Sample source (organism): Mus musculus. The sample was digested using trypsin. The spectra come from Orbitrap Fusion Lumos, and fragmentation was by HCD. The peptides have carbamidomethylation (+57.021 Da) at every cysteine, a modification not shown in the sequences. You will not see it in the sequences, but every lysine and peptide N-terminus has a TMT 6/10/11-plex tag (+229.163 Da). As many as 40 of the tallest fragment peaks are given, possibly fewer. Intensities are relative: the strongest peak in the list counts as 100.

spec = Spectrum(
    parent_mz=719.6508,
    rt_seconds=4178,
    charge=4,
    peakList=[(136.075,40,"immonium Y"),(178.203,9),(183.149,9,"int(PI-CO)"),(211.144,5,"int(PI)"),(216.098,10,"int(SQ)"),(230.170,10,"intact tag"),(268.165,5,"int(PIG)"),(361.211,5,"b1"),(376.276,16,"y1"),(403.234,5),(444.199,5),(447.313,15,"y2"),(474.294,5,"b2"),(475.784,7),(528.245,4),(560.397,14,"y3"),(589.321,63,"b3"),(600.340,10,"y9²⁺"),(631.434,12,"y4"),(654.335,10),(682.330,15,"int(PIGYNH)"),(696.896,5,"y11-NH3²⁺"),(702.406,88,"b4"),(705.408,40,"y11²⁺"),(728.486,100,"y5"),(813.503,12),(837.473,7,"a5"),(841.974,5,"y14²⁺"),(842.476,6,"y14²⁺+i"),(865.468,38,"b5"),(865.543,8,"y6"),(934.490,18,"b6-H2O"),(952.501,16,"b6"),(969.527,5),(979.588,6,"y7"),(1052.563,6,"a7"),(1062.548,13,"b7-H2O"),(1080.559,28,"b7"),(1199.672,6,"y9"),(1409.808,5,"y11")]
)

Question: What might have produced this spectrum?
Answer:
- MLDLYSQISSVPIGYNHPALAK 0.99